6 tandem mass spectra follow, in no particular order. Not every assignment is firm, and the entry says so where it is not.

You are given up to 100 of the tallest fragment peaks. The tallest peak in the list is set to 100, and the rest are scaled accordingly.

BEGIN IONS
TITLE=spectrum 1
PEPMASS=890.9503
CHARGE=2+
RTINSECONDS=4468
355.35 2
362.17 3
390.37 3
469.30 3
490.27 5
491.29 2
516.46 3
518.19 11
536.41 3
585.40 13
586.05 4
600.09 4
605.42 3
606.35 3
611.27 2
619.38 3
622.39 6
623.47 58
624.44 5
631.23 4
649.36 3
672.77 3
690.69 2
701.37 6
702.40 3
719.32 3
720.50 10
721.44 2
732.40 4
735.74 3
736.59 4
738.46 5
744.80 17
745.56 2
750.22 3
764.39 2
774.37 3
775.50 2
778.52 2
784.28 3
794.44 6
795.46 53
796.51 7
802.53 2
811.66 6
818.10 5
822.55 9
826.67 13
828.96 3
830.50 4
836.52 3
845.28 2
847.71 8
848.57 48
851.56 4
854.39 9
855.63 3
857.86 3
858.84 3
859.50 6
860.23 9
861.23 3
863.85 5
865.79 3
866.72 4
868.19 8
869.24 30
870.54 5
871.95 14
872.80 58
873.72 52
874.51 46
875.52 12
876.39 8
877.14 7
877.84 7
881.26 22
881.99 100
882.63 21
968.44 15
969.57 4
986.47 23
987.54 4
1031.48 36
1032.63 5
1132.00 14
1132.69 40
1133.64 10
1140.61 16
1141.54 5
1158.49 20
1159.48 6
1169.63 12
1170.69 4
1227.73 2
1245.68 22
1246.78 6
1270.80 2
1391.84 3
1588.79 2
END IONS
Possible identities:
* EYSGVITHVGDNLTNR[Label:13C(6)]	99%
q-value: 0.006; From protein: Protein AST2 (AST2, P39945); Taxon: Saccharomyces cerevisiae
Labelled peaks:
b3-H2O: 362.17
b5-H2O: 518.19
b5: 536.41
y5-H2O: 605.42
y5-NH3: 606.35
y5: 623.47
y5 M+1: 624.44
b6-H2O: 631.23
b6: 649.36
y6-H2O: 720.50
b7-H2O: 732.40
y6: 738.46
y14(2+): 744.80
y7: 795.46
y7 M+1: 796.51
y15(2+): 826.67
b8-H2O: 869.24
p-H2O(2+): 881.99
b9-H2O: 968.44
b9-H2O M+1: 969.57
b9: 986.47
b9 M+1: 987.54
y9: 1031.48
y9 M+1: 1032.63
y10: 1132.69
y10 M+1: 1133.64
b11-H2O: 1140.61
b11-H2O M+1: 1141.54
b11: 1158.49
b11 M+1: 1159.48
y11-H2O: 1227.73
y11: 1245.68
y11 M+1: 1246.78

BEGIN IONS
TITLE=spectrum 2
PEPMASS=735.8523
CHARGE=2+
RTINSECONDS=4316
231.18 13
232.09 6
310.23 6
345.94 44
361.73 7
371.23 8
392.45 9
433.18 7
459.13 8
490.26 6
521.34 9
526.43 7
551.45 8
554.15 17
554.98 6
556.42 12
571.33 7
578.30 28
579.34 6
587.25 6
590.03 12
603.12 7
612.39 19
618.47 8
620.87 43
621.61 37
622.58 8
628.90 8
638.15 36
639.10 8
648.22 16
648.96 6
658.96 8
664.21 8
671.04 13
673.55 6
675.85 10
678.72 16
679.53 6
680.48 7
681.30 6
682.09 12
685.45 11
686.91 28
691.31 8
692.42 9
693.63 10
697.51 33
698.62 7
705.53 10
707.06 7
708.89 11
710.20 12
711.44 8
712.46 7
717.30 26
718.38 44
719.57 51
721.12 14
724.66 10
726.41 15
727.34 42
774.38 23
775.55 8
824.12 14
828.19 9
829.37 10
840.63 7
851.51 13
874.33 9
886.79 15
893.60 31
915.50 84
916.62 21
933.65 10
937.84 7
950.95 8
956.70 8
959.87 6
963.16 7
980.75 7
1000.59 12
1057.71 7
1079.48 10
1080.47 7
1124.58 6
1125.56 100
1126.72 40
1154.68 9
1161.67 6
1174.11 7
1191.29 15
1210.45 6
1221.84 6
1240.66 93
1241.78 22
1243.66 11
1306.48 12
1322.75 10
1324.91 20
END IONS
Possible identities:
* TEDPISMLGEMNK[Label:13C(6)]	95%
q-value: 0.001; From protein: 27S pre-rRNA (guanosine(2922)-2'-O)-methyltransferase (SPB1, P25582); Taxon: Saccharomyces cerevisiae
Labelled peaks:
b2: 231.18
b5: 556.42
y11(2+): 620.87
y12(2+): 685.45
y6: 697.51
y6 M+1: 698.62
p-H2O(2+): 727.34
b7: 774.38
b7 M+1: 775.55
y8: 915.50
y8 M+1: 916.62
y10: 1125.56
y10 M+1: 1126.72
y11: 1240.66
y11 M+1: 1241.78

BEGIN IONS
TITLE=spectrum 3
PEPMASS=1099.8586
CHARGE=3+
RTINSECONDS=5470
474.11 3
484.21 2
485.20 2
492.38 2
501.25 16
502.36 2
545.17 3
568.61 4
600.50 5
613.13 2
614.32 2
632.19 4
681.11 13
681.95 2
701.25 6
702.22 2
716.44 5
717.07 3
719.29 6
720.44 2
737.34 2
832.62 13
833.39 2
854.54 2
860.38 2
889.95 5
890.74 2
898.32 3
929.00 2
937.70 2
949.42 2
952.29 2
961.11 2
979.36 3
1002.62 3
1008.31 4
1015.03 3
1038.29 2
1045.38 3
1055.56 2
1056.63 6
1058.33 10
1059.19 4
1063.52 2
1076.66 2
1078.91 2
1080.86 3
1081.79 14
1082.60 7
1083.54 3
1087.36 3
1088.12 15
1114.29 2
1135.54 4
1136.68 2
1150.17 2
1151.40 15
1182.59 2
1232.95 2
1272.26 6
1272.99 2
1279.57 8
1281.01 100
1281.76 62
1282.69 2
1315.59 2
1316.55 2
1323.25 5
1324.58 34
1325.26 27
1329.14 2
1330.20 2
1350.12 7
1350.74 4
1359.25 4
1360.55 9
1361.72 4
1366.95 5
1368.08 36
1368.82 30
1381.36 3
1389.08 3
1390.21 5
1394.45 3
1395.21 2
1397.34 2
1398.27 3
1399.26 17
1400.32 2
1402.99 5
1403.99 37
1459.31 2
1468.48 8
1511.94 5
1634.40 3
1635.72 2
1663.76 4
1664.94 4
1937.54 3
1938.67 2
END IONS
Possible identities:
* FGASEASSPYGQSMLDMTAPQPTSHIVPTQR[Label:13C(6)]	90%
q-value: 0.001; From protein: SED5-binding protein 3 (SFB3, P38810); Taxon: Saccharomyces cerevisiae
Labelled peaks:
b5-H2O: 474.11
b6-H2O: 545.17
b7-H2O: 632.19
b8: 737.34
y19(2+): 1058.33
y21(2+): 1151.40
y23(2+): 1281.01
y24(2+): 1324.58
y12: 1366.95
y25(2+): 1368.08
y26(2+): 1403.99
y27(2+): 1468.48
y28(2+): 1511.94

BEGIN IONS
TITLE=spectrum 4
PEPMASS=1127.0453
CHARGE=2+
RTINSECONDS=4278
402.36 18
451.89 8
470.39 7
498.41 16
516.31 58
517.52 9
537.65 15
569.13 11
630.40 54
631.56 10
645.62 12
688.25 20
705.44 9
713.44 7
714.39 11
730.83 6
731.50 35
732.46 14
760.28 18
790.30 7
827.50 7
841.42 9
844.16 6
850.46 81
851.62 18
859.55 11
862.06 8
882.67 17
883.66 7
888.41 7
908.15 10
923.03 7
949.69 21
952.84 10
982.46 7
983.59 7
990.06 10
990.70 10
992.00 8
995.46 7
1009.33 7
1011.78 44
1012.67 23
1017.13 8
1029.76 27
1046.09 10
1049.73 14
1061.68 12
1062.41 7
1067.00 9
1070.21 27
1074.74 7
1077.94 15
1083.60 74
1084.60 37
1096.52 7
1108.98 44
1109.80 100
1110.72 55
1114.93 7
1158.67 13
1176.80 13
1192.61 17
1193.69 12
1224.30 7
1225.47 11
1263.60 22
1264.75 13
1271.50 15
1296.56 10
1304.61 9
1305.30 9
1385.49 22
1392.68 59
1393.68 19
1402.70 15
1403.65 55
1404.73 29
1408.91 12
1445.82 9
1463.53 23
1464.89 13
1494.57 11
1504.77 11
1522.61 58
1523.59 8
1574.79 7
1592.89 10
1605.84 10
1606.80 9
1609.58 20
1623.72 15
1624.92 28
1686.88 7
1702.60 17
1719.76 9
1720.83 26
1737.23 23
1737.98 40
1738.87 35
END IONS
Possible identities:
* GVQDDFQAEADQVLTNPNTGK[Label:13C(6)]	90%
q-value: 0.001; From protein: Low-affinity glucose transporter HXT3 (HXT3, P32466); Taxon: Saccharomyces cerevisiae
Labelled peaks:
b7: 790.30
y8: 850.46
y8 M+1: 851.62
y11: 1192.61
y11 M+1: 1193.69
y12: 1263.60
y12 M+1: 1264.75
b12: 1304.61
b13-H2O: 1385.49
y13: 1392.68
y13 M+1: 1393.68
b13: 1403.65
b13 M+1: 1404.73
y15-NH3: 1574.79
y16-H2O: 1720.83
y16: 1738.87

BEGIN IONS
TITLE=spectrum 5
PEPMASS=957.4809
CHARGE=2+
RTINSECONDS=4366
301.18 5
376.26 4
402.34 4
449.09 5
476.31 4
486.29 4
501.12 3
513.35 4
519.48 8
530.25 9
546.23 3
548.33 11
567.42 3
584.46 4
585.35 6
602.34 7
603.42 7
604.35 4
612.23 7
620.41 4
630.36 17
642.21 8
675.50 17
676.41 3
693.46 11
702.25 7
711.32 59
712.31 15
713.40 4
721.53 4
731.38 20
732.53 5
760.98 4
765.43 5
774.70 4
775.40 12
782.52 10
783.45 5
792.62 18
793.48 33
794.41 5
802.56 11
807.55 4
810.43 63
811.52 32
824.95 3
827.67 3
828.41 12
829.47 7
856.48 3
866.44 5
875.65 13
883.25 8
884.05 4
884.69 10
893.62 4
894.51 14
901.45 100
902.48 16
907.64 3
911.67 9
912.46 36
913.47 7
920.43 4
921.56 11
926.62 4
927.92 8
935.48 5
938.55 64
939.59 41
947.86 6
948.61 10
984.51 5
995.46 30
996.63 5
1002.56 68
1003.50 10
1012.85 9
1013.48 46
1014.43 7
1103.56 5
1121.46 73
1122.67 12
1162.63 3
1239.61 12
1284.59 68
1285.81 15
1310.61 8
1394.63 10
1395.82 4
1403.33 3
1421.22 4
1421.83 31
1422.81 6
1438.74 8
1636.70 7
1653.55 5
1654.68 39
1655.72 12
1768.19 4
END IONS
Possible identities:
* YETVHYLTPEAQTDIK[Label:13C(6)]	75%
* YETVHYLPTEAQTDIK[Label:13C(6)]	20%
Labelled peaks under the best match:
b3-H2O: 376.26
a5: 602.34
b5-H2O: 612.23
b5: 630.36
y12(2+): 711.32
y13(2+): 760.98
a6: 765.43
b6-H2O: 775.40
b6: 793.48
b6 M+1: 794.41
y14-H2O(2+): 802.56
y7: 810.43
y7 M+1: 811.52
y8: 907.64
p-H2O(2+): 948.61
y10-H2O: 1103.56
y10: 1121.46
y11: 1284.59
y12: 1421.83
y12 M+1: 1422.81

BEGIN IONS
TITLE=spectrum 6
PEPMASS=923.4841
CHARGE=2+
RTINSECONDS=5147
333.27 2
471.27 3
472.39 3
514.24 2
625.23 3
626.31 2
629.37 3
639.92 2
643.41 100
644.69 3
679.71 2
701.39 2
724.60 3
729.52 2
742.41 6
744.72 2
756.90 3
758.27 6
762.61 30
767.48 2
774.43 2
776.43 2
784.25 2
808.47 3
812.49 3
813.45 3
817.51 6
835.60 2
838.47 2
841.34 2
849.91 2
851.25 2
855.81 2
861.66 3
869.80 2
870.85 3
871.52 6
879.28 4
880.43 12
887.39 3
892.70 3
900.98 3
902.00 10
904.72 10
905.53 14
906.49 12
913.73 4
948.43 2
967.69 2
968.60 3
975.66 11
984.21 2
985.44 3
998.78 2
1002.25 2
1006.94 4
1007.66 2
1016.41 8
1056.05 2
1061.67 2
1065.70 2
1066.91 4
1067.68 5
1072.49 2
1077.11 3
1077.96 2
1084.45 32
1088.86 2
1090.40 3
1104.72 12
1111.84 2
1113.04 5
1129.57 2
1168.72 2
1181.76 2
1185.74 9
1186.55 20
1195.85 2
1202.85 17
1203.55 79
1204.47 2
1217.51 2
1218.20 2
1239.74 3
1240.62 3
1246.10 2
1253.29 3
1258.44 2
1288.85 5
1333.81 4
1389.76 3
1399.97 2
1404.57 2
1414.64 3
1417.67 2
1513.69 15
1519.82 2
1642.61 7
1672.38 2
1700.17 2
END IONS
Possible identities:
* GEIEEAIENVLPNVEGK[Label:13C(6)]	80%
Labelled peaks:
b6: 629.37
b7: 742.41
y7: 762.61
y8: 861.66
b8: 871.52
b9-NH3: 968.60
y9: 975.66
b9: 985.44
b10-NH3: 1067.68
b10: 1084.45
y10: 1104.72
y12: 1288.85

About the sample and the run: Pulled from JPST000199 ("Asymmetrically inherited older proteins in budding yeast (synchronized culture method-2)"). The sample was obtained from Saccharomyces cerevisiae. Proteins were digested with trypsin. Acquisition instrument: LTQ Orbitrap. The fragment scans are low resolution (about ±0.5 m/z).